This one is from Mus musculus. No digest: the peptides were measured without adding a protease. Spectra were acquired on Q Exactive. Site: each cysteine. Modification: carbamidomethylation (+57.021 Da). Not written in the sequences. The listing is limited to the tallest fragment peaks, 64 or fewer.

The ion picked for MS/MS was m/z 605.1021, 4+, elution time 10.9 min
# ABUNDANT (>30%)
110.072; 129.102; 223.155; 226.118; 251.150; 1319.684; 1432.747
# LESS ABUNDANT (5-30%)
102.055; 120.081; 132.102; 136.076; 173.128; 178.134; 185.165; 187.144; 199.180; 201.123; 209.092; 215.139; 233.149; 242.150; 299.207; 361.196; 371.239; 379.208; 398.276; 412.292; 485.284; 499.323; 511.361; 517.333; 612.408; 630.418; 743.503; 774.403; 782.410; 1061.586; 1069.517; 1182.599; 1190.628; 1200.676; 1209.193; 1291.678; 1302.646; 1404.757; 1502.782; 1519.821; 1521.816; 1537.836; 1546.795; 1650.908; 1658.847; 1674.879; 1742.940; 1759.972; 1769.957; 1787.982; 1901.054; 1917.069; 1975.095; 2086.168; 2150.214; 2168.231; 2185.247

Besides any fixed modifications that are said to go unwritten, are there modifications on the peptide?
The answer is no.

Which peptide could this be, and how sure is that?
HLQLAIRNDEELNKLLGKVTI (confidence 0.99)

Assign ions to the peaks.
132.102	y1
233.149	y2
517.333	y5
630.418	y6
743.503	y7
251.150	b2
379.208	b3
1061.586	b9
1190.628	b10
1319.684	b11
1432.747	b12
1546.795	b13
1674.879	b14
1787.982	b15
1901.054	b16
2086.168	b18
2185.247	b19
215.139	y2-18
499.323	y5-18
612.408	y6-18
2150.214	y19-17
361.196	b3-18
1302.646	b11-17
1769.957	b15-18
2168.231	b19-17
223.155	a2
1291.678	a11
1404.757	a12
1759.972	a15
1209.193	p^2+
173.128	int VT-28
201.123	int VT
242.150	int LQ
299.207	int LGK
398.276	int LGKV
412.292	int KLLG
102.055	imm(E)
110.072	imm(H)

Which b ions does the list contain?
b2, b3, b9, b10, b11, b12, b13, b14, b15, b16, b18 and b19.

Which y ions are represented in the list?
y1, y2, y5, y6 and y7.